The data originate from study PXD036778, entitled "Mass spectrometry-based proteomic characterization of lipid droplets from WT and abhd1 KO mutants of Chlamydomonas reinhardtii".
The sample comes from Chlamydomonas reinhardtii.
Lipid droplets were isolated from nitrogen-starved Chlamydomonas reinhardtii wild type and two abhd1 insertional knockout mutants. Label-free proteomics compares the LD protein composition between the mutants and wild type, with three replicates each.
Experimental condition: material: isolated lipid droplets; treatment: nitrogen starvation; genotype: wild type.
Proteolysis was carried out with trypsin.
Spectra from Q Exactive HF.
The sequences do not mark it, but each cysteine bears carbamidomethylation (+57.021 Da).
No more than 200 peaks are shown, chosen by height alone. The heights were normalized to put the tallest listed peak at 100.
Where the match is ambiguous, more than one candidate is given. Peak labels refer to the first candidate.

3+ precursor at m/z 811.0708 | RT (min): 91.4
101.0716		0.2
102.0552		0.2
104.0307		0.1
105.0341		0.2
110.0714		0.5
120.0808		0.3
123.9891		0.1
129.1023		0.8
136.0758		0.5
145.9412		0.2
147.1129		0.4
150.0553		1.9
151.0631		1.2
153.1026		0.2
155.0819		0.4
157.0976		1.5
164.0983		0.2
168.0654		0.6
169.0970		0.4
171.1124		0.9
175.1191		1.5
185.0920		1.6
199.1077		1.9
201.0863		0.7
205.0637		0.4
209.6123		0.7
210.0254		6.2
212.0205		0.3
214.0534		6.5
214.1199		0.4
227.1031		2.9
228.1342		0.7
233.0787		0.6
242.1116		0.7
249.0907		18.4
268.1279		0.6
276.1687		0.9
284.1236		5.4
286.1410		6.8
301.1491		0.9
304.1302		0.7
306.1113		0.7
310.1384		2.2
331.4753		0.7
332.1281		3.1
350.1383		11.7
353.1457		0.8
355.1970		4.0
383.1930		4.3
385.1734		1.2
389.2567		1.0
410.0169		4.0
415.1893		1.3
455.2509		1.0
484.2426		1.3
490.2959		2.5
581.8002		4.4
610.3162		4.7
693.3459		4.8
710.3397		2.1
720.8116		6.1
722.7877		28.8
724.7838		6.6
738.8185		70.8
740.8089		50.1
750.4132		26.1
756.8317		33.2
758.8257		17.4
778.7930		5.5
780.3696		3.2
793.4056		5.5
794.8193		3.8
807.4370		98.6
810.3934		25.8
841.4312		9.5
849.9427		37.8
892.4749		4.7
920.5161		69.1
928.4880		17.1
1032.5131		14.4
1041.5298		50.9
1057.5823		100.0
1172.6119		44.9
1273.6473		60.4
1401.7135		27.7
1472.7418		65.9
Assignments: 175.1191 y1, 276.1687 y2, 389.2567 y3, 490.2959 y4, 750.4132 y6, 807.4370 y7, 920.5161 y8, 1057.5823 y9, 1172.6119 y10, 1273.6473 y11, 1401.7135 y12, 1472.7418 y13, 928.4880 y18²⁺, 1041.5298 y20²⁺, 249.0907 b2, 350.1383 b3, 841.4312 y16-H2O²⁺, 1032.5131 y20-H2O²⁺, 185.0920 b2-CH4SO, 286.1410 b3-CH4SO, 332.1281 b3-H2O, 383.1930 b4-CH4SO, 129.1023 int(GV-CO), 155.0819 int(GP), 157.0976 int(GV), 171.1124 int(GI), 199.1077 int(TP), 214.1199 int(GVG), 227.1031 int(PE), 228.1342 int(GGI), 284.1236 int(PEG), 301.1491 int(AQT), 385.1734 int(TPEG), 101.0716 imm. Q, 102.0552 imm. E, 110.0714 imm. H, 136.0758 imm. Y
Peptide: TM(+15.99)TPEGVGGIAQTN(+0.98)HLGPYTLTR
P(correct): 98%
PTMs: oxidation on M2 and deamidation on N14
Molecular formula: C104H167N29O36S
Precursor error: +2.3 ppm
Intensity explained: 65%
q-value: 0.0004
Protein's organism: Chlamydomonas reinhardtii
Order not fixed by the main ion series: T1-M2, P4-E5, G6-I10, P18-Y19